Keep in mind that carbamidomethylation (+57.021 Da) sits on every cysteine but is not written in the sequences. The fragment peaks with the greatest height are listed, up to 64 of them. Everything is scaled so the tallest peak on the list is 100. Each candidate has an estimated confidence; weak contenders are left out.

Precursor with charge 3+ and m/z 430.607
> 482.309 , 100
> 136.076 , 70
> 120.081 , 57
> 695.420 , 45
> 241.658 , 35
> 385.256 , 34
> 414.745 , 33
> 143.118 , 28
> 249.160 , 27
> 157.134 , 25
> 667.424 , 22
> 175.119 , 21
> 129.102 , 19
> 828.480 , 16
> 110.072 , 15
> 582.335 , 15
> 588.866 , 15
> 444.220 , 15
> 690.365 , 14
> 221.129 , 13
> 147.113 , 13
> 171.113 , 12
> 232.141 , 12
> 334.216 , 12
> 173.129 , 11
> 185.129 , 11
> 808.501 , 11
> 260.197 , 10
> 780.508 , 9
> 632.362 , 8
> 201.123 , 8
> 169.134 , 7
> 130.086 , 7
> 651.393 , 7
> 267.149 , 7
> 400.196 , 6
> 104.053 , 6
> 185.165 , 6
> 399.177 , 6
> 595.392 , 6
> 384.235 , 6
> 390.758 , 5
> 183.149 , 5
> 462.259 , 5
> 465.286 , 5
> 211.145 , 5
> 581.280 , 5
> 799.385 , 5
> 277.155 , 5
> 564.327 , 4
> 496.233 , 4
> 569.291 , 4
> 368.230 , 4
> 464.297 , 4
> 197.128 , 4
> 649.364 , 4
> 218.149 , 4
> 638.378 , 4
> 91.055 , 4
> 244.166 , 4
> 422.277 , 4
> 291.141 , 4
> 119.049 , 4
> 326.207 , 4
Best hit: INRPTLLPPLR - almost certain
Mods: none
Theoretical neutral mass: 1288.7979 Da
Share of listed intensity explained: 39%
Bond coverage: 7 of 10
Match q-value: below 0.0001
Species: Nematostella vectensis
Residues the ladder does not order: N2-R3, P4-T5, P9-L10
Annotation: 175.119 = y1; 232.141 = b4-H2O++; 241.658 = y4++; 368.230 = y3-NH3; 384.235 = b3; 385.256 = y3; 464.297 = y4-H2O; 465.286 = y4-NH3; 482.309 = y4; 564.327 = b5-H2O; 582.335 = b5; 588.866 = y10++; 595.392 = y5; 667.424 = a6; 695.420 = b6; 780.508 = a7; 808.501 = b7
Apparently also in the isolation window: GHFGPINSLAFHPDGR (4+), giving 399.177 = b4; 444.220 = y4; 496.233 = b5; 581.280 = y5; 799.385 = y7

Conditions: Sample organism: Nematostella vectensis. Protein digestion was performed with trypsin. Acquisition: HCD on Q Exactive.